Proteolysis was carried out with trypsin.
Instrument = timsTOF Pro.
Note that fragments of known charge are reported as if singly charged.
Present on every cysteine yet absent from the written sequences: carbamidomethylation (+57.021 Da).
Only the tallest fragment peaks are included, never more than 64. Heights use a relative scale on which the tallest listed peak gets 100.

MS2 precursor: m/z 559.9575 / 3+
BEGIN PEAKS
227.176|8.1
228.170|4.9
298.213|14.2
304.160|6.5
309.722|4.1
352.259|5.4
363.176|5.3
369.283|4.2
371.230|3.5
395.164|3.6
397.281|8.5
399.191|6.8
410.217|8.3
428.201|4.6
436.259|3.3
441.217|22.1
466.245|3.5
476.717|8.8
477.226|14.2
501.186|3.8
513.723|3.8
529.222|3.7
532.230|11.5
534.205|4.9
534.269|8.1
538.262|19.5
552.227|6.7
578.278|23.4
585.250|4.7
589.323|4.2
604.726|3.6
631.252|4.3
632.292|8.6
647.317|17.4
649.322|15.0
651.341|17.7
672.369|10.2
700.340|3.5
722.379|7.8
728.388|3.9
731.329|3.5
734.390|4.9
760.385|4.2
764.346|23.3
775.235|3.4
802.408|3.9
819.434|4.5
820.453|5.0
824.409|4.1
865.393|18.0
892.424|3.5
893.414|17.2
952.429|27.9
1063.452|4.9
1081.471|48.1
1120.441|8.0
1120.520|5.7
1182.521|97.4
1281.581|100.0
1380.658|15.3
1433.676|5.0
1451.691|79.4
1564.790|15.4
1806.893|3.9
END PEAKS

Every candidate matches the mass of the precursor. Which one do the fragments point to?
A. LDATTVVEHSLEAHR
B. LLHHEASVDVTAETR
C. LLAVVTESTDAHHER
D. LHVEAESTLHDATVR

Option C: LLAVVTESTDAHHER. Totals of matched b and y ions: 1 for A, 3 for B, 17 for C and 1 for D.

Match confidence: secure, 99%
Ion assignments: y11 1281.58, y10 1182.52, y13 1451.69, y9 1081.47, y8 952.43, y4 578.28, y6 764.35, y3 441.22, y7 865.39, y14 1564.79, y12 1380.66, y5 649.32, b3 298.21, y9-H2O 2+ 532.23, y8 2+ 476.72, y5-NH3 632.29, b4 397.28, b2 227.18, y2 304.16, y13-H2O 1433.68, y9-H2O 1063.45, int(AVVT) 371.23